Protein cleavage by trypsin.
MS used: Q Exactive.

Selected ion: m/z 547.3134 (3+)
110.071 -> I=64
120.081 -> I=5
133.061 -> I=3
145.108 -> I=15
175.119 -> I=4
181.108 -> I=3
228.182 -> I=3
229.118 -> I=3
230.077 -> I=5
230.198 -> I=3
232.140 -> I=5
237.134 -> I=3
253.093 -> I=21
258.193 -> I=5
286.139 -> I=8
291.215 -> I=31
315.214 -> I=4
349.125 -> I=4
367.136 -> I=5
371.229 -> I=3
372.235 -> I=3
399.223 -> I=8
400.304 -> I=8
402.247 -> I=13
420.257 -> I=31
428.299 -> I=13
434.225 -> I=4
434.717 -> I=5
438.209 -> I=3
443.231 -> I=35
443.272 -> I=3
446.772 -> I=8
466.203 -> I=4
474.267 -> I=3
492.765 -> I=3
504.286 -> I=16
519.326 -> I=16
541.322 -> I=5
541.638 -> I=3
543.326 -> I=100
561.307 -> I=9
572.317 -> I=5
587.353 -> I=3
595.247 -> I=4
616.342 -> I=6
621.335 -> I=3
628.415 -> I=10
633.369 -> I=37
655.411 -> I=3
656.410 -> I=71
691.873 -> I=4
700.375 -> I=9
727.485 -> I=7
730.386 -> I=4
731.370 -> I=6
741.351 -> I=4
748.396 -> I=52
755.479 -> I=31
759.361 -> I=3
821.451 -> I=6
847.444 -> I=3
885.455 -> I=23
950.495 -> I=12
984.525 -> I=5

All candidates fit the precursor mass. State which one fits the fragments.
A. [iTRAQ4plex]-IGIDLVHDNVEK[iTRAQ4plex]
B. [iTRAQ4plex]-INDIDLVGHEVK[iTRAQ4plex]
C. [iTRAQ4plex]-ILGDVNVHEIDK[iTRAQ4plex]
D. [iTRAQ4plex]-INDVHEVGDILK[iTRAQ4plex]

It's A: [iTRAQ4plex]-IGIDLVHDNVEK[iTRAQ4plex].

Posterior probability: 99%
Assigned peaks: 110.07 = H immonium | 145.11 = tag ion | 229.12 = int ID | 230.08 = int DN | 230.20 = a1 | 237.13 = int VH | 253.09 = int HD | 258.19 = b1 | 286.14 = int GID | 291.22 = y1 | 315.21 = b2 | 367.14 = int HDN | 399.22 = int GIDL | 400.30 = a3 | 402.25 = y2-18 | 420.26 = y2 | 428.30 = b3 | 434.23 = y6-18^2+ | 434.72 = y6-17^2+ | 443.23 = y6^2+ | 446.77 = b7^2+ | 466.20 = int VHDN | 492.77 = y7^2+ | 504.29 = b8^2+ | 519.33 = y3 | 541.64 = precursor-17^3+ | 543.33 = b4 | 561.31 = b9^2+ | 616.34 = y4-17 | 628.42 = a5 | 633.37 = y4 | 656.41 = b5 | 691.87 = y11^2+ | 727.49 = a6 | 730.39 = y5-18 | 731.37 = y5-17 | 748.40 = y5 | 755.48 = b6 | 885.46 = y6 | 984.53 = y7